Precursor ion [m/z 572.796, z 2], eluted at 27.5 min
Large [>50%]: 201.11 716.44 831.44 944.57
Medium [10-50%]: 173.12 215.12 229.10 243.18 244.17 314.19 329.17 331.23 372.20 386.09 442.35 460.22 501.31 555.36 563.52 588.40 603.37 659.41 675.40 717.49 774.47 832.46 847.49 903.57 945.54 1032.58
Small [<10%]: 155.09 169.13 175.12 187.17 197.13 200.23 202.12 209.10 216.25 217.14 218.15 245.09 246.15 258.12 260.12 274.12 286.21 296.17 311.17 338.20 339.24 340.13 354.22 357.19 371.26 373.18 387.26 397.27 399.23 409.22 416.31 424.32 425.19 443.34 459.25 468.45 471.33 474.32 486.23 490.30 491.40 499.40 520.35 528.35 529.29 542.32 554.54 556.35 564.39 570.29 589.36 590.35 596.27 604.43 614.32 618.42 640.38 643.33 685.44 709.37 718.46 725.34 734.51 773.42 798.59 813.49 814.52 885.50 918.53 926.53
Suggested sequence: AELDGAQELAK, probability 99%
PTMs: none
Chemical formula: C48H81N13O19
Calculated mass: 1143.5772 Da
Explained intensity: 51%
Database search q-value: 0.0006
Observed mass: 1143.577 Da
Ion assignments: 831.44 -> y8 | 201.11 -> b2 | 944.57 -> y9 | 716.44 -> y7 | 173.12 -> a2 | 563.52 -> p-H2O++ | 832.46 -> y8 13C | 945.54 -> y9 13C | 717.49 -> y7 13C | 588.40 -> y5 | 460.22 -> y4 | 442.35 -> y4-H2O | 331.23 -> y3 | 314.19 -> b3 | 659.41 -> y6 | 218.15 -> y2 | 296.17 -> b3-H2O | 570.29 -> y5-H2O | 813.49 -> y8-H2O | 286.21 -> a3 | 926.53 -> y9-H2O | 685.44 -> b7 | 486.23 -> b5

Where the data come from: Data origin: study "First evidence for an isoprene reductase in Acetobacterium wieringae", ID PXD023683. The sample: organism: enrichment culture (Acetobacterium wieringae and Comamonas sp.); material: cells; medium: H2/bicarbonate minimal medium; treatment: no isoprene; time: 10 days. enzyme=trypsin. MS2 spectra: HCD, acquired on Orbitrap Fusion Lumos. Low-resolution MS/MS; allow 0.5 m/z on fragment masses.